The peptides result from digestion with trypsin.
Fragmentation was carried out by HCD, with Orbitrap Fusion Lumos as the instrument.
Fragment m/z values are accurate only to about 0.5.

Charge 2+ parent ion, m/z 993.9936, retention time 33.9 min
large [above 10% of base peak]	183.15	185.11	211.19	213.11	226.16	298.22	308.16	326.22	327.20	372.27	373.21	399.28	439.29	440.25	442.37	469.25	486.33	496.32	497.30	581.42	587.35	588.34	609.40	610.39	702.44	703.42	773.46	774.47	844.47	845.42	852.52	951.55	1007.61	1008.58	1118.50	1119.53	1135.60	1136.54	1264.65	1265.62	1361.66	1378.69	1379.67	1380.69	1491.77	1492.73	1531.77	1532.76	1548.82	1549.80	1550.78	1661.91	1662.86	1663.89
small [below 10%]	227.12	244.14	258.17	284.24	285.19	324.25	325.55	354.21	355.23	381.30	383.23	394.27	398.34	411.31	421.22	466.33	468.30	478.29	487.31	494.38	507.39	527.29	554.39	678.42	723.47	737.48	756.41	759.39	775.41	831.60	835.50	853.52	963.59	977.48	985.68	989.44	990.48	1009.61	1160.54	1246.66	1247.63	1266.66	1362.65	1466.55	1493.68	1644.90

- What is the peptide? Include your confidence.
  {"DPILGLNEQYAADTNPQK": "high"}

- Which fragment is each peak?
  b3 (326.22); y14 (1548.82); y14 M+1 (1549.80); y3 (372.27); y12 (1378.69); y5 (587.35); y8 (844.47); b5 (496.32); y12 M+1 (1379.67); y9 (1007.61); y7 (773.46); y15 (1661.91); y6 (702.44); b2 (213.11); b4 (439.29); y15 M+1 (1662.86); y11 (1264.65); b6 (609.40); y9 M+1 (1008.58); y4 (486.33); y10 (1135.60); y8 M+1 (845.42); y10-NH3 (1118.50); b5 M+1 (497.30); y11 M+1 (1265.62); y13 M+1 (1492.73); b3-H2O (308.16); y13 (1491.77); y5 M+1 (588.34); y3 M+1 (373.21); y10 M+1 (1136.54); y14-NH3 M+1 (1532.76); y7 M+1 (774.47); y14-NH3 (1531.77); b6 M+1 (610.39); a2 (185.11); a6 (581.42); y6 M+1 (703.42); y10-NH3 M+1 (1119.53); b4 M+1 (440.25); b8 (852.52); y12-NH3 (1361.66); a3 (298.22); y4-NH3 (469.25); a4 (411.31); a5 or y4-H2O (468.30); y3-H2O (354.21); b5-H2O (478.29); y11-NH3 (1247.63); b7 (723.47); b8 M+1 (853.52); y15 2+ (831.60); y12-NH3 M+1 (1362.65); y11-H2O (1246.66); b9-NH3 (963.59); y4 M+1 (487.31); y2-NH3 (258.17); b4-H2O (421.22); b8-NH3 (835.50); y15-NH3 (1644.90); y9-H2O (989.44); y7-NH3 (756.41); y13-H2O 2+ (737.48)

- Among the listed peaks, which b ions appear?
  b2, b3, b4, b5, b6, b7 and b8.